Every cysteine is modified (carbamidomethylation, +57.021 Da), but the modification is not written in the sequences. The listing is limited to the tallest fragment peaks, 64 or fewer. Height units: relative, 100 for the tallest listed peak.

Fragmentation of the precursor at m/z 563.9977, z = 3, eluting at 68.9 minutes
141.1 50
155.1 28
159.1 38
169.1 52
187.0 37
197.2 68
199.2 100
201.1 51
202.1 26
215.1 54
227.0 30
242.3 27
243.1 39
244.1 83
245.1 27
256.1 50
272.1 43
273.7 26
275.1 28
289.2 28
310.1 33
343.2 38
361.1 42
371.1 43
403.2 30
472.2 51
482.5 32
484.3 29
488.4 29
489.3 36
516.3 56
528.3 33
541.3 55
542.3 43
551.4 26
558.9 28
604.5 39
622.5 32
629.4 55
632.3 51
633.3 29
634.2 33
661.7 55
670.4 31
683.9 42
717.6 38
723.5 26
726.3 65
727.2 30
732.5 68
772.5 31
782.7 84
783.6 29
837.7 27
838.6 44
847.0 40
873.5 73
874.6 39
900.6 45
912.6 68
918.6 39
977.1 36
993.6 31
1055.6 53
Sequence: LLPVLVHTFWIDTK[+8.0142], confident, 99%
PTMs: a heavy SILAC label on K14; Monoisotopic mass: 1688.9745 Da; Precursor error: -1.9 ppm; Explained intensity: 29%; Cleavages seen: 11 of 13; From protein: Metaxin-1 (MTX1, Q13505); Position in protein: 253-266; Organism: Homo sapiens; Observed mass: 1688.971 Da
Fragment ions: 155.1 y1; 256.1 y2; 371.1 y3; 484.3 y4; 670.4 y5; 918.6 y7; 1055.6 y8; 528.3 y8^2; 634.2 y10^2; 683.9 y11^2; 732.5 y12^2; 227.0 b2; 772.5 b7; 873.5 b8; 723.5 y12-H2O^2; 199.2 a2; 159.1 immonium W; 874.6 b8+i

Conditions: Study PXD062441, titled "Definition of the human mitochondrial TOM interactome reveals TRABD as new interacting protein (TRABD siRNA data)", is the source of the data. Sampled organism(s): Homo sapiens. The sample: strain: HEK293 Flp-In T-REx; material: whole cell lysate; medium: SILAC DMEM high glucose with 10% dialyzed FBS; time: 72 h after siRNA transfection; silac mix: TRABD siRNA versus non-targeting siRNA. The peptides result from digestion with trypsin. Mass spectrometer Orbitrap Ascend, fragmentation HCD. Fragments were measured at unit resolution, so match them within 0.5 m/z.